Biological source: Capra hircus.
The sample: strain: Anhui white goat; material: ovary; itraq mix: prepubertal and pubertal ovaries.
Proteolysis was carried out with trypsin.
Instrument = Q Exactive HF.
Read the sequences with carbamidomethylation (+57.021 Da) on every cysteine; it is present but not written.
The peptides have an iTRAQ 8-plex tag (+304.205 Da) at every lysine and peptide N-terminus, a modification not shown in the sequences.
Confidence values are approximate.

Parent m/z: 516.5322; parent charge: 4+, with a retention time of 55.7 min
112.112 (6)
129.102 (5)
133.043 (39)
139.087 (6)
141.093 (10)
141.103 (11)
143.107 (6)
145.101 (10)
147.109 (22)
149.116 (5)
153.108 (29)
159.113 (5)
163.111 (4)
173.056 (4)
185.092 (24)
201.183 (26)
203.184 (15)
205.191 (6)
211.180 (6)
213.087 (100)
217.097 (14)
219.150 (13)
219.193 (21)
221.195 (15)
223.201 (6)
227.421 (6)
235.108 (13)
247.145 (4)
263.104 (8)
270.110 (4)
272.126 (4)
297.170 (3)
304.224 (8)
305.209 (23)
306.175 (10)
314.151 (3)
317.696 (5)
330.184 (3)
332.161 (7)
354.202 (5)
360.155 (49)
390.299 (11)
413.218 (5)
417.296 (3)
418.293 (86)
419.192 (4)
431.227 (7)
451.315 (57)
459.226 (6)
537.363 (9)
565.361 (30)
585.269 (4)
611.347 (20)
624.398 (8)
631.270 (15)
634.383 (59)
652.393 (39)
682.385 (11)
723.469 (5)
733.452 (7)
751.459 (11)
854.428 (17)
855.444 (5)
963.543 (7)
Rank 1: LFSVPDFVGDACK [0.99]
Formula: C80[13C]14H147N21[15N]2O26S; Calculated monoisotopic mass: 2062.1019 Da; Precursor error: -1.1 ppm; Intensity explained: 53%; Bonds covered: 9 of 12; From protein: Major vault protein (MVP, A0A452DVK6); Measured neutral mass: 2062.100 Da; Stretches of unproven order: P5-D6, F7-V8, G9-D10
Ions assigned:
m/z 451.315: y1
m/z 611.347: y2
m/z 306.175: y2++
m/z 682.385: y3
m/z 854.428: y5
m/z 418.293: b1
m/z 565.361: b2
m/z 652.393: b3
m/z 751.459: b4
m/z 963.543: b6
m/z 634.383: b3-H2O
m/z 733.452: b4-H2O
m/z 390.299: a1
m/z 537.363: a2
m/z 624.398: a3
m/z 723.469: a4
m/z 360.155: int(PDF)
m/z 419.192: int(DFVG)
m/z 431.227: int(FSVP)
m/z 631.270: int(PDFVGD)
m/z 133.043: imm C(cam)
m/z 305.209: intact tag